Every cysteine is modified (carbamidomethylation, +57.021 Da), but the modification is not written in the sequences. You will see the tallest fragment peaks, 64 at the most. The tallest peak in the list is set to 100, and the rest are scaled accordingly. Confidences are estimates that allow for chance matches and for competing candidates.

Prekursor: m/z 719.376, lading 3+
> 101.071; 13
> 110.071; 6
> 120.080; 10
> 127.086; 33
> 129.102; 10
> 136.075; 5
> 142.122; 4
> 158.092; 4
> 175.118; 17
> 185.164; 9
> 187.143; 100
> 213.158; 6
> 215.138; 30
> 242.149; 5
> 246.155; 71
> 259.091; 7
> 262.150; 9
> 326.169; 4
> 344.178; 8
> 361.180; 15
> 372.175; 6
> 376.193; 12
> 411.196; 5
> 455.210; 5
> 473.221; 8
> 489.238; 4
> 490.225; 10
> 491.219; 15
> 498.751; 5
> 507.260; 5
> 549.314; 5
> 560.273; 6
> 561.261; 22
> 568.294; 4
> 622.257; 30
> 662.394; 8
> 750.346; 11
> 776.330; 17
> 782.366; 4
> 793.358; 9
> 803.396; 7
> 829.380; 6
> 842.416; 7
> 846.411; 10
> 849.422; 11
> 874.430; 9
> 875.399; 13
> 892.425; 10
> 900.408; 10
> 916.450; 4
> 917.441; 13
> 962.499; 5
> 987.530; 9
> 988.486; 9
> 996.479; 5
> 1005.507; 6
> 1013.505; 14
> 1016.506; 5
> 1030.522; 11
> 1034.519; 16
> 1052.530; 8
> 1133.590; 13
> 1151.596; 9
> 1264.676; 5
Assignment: VLQAHISDTSVIVK[Carbamyl]MDNSR
How sure: 0.90
Competing matches: none close
Calculated mass: 2155.1056 Da
Cleavages seen: 12 of 18
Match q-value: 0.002
Annotation:
175.118	y1
262.150	y2
376.193	y3
491.219	y4
622.257	y5
793.358	y6
892.425	y7
1005.507	y8
213.158	b2
549.314	b5
662.394	b6
1052.530	b10
1151.596	b11
1264.676	b12
158.092	y1-NH3
776.330	y6-NH3
875.399	y7-NH3
988.486	y8-NH3
1034.519	b10-H2O
1133.590	b11-H2O
185.164	a2
101.071	Imm-Q
110.071	Imm-H

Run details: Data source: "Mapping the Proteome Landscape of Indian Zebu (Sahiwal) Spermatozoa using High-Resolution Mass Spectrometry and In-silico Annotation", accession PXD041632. Material from Bos taurus was analysed. The sample: strain: Sahiwal; material: spermatozoa. The protease here was trypsin. Acquisition instrument: maXis.